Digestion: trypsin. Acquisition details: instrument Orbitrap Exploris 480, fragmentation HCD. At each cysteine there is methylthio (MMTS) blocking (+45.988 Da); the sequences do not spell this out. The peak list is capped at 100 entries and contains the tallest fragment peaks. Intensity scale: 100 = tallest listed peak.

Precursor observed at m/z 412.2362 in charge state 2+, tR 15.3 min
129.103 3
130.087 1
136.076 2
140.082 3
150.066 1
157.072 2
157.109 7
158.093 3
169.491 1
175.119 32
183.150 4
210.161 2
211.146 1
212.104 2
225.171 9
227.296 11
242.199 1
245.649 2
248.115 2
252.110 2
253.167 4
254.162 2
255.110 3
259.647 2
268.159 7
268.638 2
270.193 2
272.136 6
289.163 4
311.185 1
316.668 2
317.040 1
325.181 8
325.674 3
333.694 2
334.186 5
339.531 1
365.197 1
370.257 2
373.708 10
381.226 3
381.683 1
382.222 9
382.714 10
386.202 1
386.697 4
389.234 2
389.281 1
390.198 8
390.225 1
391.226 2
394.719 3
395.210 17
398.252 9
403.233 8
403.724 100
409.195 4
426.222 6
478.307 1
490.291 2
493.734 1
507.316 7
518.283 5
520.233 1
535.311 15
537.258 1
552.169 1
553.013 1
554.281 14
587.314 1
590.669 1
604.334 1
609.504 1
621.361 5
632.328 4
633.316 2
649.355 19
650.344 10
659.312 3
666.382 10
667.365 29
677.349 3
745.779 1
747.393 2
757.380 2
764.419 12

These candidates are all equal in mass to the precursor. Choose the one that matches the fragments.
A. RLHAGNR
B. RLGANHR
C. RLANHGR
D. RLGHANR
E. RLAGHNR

Selected: E, RLAGHNR. b and y ions matched: 10 for A, 9 for B, 7 for C, 10 for D and 12 for E.

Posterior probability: 0.99
Marked peaks:
157.109 y1-H2O
158.093 y1-NH3
175.119 y1
242.199 a2
252.110 int HN
253.167 b2-NH3
259.647 b5-NH3 2+
268.159 b5 2+
270.193 b2
272.136 y2-NH3
289.163 y2
316.668 b6-NH3 2+
325.181 b6 2+
325.674 y6-NH3 2+
334.186 y6 2+
370.257 a4
381.226 b4-NH3
398.252 b4
403.233 parent-H2O 2+
403.724 parent-NH3 2+
409.195 y3-NH3
426.222 y3
507.316 a5
518.283 b5-NH3
535.311 b5
537.258 y5-NH3
554.281 y5
621.361 a6
632.328 b6-NH3
649.355 b6
650.344 y6-NH3
667.365 y6